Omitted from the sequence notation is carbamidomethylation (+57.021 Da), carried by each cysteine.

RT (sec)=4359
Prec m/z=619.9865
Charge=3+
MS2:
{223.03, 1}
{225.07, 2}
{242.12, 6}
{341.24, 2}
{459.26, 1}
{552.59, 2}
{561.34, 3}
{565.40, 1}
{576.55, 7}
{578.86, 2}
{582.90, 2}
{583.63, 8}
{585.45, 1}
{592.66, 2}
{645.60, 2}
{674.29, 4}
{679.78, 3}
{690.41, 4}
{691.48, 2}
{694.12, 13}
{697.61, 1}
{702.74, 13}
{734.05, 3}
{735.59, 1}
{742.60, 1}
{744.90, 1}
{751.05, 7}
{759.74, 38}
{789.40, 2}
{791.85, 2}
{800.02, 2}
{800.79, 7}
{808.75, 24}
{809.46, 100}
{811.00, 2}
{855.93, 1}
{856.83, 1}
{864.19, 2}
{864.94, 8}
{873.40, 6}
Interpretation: IQVNGGSVADKVEWARE (near certain, 99%)
Mods: none | Calculated monoisotopic mass: 1856.9381 Da | Precursor error: -0.2 ppm | Cleavages seen: 7 of 16 | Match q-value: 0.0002 | Observed mass: 1856.938 Da
What each peak is: 225.07 = b2-NH3; 242.12 = b2; 341.24 = b3; 552.59 = y9++; 561.34 = y4; 690.41 = y5; 691.48 = y5 13C; 694.12 = y13-NH3++; 702.74 = y13++; 759.74 = y14++; 789.40 = y6; 808.75 = y15++

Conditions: Biological source: Schizosaccharomyces pombe OY26. Conditions of this sample: strain: oy26; material: whole cell lysate; extract: in-gel digest with GluC. The protease used was Glu-C. Instrument: LTQ Orbitrap Elite, CID. Low-resolution MS/MS; allow 0.5 m/z on fragment masses.